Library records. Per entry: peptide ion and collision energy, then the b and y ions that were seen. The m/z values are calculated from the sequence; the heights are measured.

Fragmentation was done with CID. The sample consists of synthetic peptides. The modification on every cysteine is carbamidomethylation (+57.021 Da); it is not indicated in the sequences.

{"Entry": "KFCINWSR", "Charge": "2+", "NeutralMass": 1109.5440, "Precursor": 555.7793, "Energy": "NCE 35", "mass": [175.119,262.151,275.146,276.171,338.182,418.198,425.207,436.201,448.230,468.723,491.732,549.285,562.273,663.328,675.357,835.388,849.408,936.440,982.456], "I": [2,5,1,6,1,2,1,3,7,1,9,5,15,1,27,79,3,3,100], "ion": ["y1","y2","b4++","b2","y5++","y6++","b6++","b3","y3","b7++","y7++","b4","y4","b5","y5","y6","b6","b7","y7"]}

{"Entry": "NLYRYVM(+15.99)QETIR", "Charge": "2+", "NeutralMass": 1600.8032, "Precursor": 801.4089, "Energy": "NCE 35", "mass": [228.134,288.203,389.251,391.198,397.197,405.219,478.737,518.293,528.263,542.766,547.299,606.314,607.287,646.352,657.811,687.845,710.362,714.353,744.387,793.387,809.430,892.456,956.466,1055.519,1084.524,1211.620,1213.567,1314.615,1427.699,1487.767], "I": [2,9,58,17,2,3,2,7,1,4,31,3,3,17,5,11,11,4,8,100,26,23,17,39,12,1,55,18,32,1], "ion": ["b2","y2","y3","b3","y6++","b6++","b7++","y4","y8++","b8++","b4","y9++","b9++","y5","b10++","y10++","b5","b11++","y11++","y6","b6","y7","b7","y8","b8","y9","b9","b10","b11","y11"]}

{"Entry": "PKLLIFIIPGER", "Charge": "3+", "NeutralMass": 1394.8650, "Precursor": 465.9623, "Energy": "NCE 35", "mass": [170.123,175.119,181.095,226.155,229.622,283.207,286.164,304.162,339.239,342.706,356.741,361.183,413.283,452.323,458.236,469.826,472.782,518.352,529.324,565.407,571.320,585.866,611.384,684.404,712.476,825.560,831.472,938.644,944.556], "I": [1,1,1,1,24,1,8,1,1,7,3,7,18,4,100,1,1,2,1,3,15,2,1,4,7,30,1,8,1], "ion": ["b3++","y1","y3++","b2","y4++","b5++","y5++","y2","b3","y6++","b6++","y3","b7++","b4","y4","b8++","y8++","b9++","y9++","b5","y5","y10++","b11++","y6","b6","b7","y7","b8","y8"]}

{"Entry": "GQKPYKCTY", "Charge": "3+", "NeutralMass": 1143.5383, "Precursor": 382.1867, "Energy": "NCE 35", "mass": [182.081,186.087,283.129,286.131,287.653,314.182,411.235,416.189,431.716,443.159,480.236,482.239,544.266,571.254,574.298,734.318,831.371], "I": [41,20,3,2,2,2,1,6,4,5,100,74,1,10,2,1,1], "ion": ["y1","b2","y2","y4++","b5++","b3","b4","y6++","b7++","y3","y7++","b8++","y8++","y4","b5","y5","y6"]}

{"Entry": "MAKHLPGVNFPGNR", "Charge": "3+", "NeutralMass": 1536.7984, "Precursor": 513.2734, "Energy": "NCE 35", "mass": [166.094,175.119,203.085,222.122,289.162,291.165,295.656,331.180,346.183,352.677,368.202,402.212,417.736,443.236,468.239,474.758,479.249,535.791,548.292,581.323,590.305,596.818,604.320,625.329,668.368,678.376,682.351,703.886,704.347,735.397,803.416,834.465,860.437,948.508,957.490,1095.577,1207.633], "I": [1,14,3,11,1,1,4,1,6,3,3,51,30,100,7,38,42,10,63,22,27,5,8,3,15,12,39,17,53,2,3,9,4,4,2,4,1], "ion": ["b3++","y1","b2","y4++","y2","b5++","y5++","b3","y3","y6++","b7++","y7++","b8++","y4","b4","b9++","y9++","y10++","b10++","b5","y5","b11++","y11++","b12++","y12++","b6","b13++","y13++","y6","b7","y7","b8","y8","b9","y9","b10","y11"]}

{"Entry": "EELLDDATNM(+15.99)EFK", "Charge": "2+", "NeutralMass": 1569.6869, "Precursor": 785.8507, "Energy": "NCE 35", "mass": [259.092,294.181,372.177,393.179,423.224,485.261,486.211,570.259,600.266,600.288,656.808,684.302,715.314,721.329,856.387,887.399,971.414,1001.442,1086.441,1148.478,1199.525,1277.520,1312.609,1424.589,1441.651], "I": [7,8,14,1,10,8,1,15,17,17,31,36,6,26,25,7,44,3,100,6,24,7,9,7,1], "ion": ["b2","y2","b3","y6++","y3","b4","y8++","y4","y10++","b5","y11++","y5","b6","y12++","y7","b8","y8","b9","y9","b10","y10","b11","y11","b12","y12"]}

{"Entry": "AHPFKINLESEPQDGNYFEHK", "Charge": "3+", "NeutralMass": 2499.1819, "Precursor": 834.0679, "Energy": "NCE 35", "mass": [284.172,306.156,362.177,404.727,413.214,419.198,447.709,453.224,461.269,505.222,525.790,560.283,569.252,569.306,581.319,617.778,633.828,682.299,682.354,694.404,723.346,725.815,746.383,790.337,803.897,808.446,894.410,903.900,921.531,960.442,970.961,1009.437,1024.490,1044.495,1050.573,1098.024,1109.016,1215.080,1234.549,1266.648,1363.591,1363.700,1450.623,1491.759,1579.666,1606.786,1806.793,1919.877], "I": [4,2,1,2,3,3,8,3,4,2,4,10,4,4,5,100,16,3,3,4,8,8,9,11,58,7,44,10,4,7,6,18,7,6,10,10,11,1,47,45,4,4,8,2,1,2,1,1], "ion": ["y2","b3","y5++","b7++","y3","y6++","y7++","b4","b8++","y8++","b9++","y4","y9++","b10++","b5","y10++","b11++","y11++","b12++","b6","y5","y12++","b13++","y13++","b14++","b7","y7","y15++","b8","y16++","b17++","y8","y17++","b18++","b9","y18++","b19++","y20++","y10","b11","y11","b12","y12","b13","y13","b14","y15","y16"]}